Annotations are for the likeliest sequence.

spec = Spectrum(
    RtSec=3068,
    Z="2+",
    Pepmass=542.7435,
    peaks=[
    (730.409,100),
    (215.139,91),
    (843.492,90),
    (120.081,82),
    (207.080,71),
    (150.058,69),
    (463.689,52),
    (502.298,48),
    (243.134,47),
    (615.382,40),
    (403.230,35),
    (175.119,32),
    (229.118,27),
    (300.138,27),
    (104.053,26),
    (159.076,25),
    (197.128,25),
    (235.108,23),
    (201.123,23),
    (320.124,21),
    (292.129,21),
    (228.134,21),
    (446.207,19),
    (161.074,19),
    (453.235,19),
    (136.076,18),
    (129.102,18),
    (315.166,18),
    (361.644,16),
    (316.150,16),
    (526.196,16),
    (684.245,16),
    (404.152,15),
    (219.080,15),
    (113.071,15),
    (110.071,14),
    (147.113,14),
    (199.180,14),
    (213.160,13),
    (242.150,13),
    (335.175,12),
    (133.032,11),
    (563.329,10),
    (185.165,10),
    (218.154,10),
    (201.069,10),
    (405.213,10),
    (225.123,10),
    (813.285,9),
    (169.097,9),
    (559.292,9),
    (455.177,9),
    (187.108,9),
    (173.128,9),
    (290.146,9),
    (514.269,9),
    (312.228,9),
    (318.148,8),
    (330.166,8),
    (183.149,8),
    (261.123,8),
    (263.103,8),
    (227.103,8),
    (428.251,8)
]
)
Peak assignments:
150.058  y(1)
207.080  y(2)
526.196  y(5)
219.080  b(2)
318.148  b(3)
446.207  b(4)
559.292  b(5)
201.069  b(2)-H2O
300.138  b(3)-H2O
315.166  int SVQ
320.124  int GN[Deamidated]F
428.251  int SVQL
104.053  Imm-M
120.081  Imm-F
Peptide: MSVQLGN[Deamidated]FGM
Chance of being right: 95%
PTMs: deamidation on N7
Monoisotopic mass: 1083.4729 Da
Precursor mass error: -0.4 ppm
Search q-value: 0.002
Taxon: Homo sapiens
Measured neutral mass: 1083.472 Da
Residues the ladder does not order: M1-S2, G6-F8

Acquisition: The biological material was derived from Homo sapiens. Digest: trypsin. Acquired on Orbitrap Fusion Lumos with HCD.